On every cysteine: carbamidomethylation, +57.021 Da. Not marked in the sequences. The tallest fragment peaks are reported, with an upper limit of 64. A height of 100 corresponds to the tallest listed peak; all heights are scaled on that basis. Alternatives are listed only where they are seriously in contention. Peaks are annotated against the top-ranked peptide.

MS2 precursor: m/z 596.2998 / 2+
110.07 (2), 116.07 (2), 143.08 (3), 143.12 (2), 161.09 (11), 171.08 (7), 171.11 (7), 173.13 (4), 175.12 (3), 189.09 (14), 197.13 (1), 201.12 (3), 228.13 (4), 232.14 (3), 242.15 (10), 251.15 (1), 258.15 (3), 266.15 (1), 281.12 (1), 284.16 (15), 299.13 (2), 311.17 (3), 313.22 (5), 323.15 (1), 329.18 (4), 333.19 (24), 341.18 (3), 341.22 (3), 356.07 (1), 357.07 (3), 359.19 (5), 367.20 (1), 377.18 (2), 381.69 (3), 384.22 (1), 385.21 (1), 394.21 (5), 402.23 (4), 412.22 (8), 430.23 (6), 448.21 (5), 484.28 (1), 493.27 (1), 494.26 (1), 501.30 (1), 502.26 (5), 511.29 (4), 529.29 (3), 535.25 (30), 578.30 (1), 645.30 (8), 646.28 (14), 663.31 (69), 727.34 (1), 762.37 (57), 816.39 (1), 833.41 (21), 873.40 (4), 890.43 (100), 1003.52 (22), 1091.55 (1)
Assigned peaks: y9+ 890.43, y6+ 663.31, y7+ 762.37, y5+ 535.25, y3+ 333.19, y10+ 1003.52, y8+ 833.41, b3-H2O+ 284.16, b2+ 189.09, y6-NH3+ 646.28, a2+ 161.09, LGA internal 242.15, y6-H2O+ 645.30, b5-H2O+ 412.22, b2-H2O+ 171.08, LG internal 171.11, b5+ 430.23, y10++ 502.26, b4+ 359.19, y4+ 448.21, b6-H2O+ 511.29, a5+ 402.23, VQ internal 228.13, y9-NH3+ 873.40, SLGA internal 329.18, SL-CO internal 173.13, b4-H2O+ 341.18, y1+ 175.12, SL internal 201.12, y2+ 232.14, LGAV internal 341.22, b6+ 529.29, y7++ 381.69, SLG internal 258.15, LG-CO internal 143.12, a6+ 501.30, y6-H2O++ 323.15
Proposed peptides:
- TSLGAVQSDTGR | 99%
Modified residues: none
Chemical formula: C47H82N16O20
Precursor error: -3.4 ppm
Matched intensity: 92%
Backbone bonds with an ion: 10 of 11
Protein: Mucosal addressin cell adhesion molecule 1 (MADCAM1, Q13477)
Location: 65-76
Species: Homo sapiens

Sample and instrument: Sample source (organism): Homo sapiens. Fragmentation method: HCD.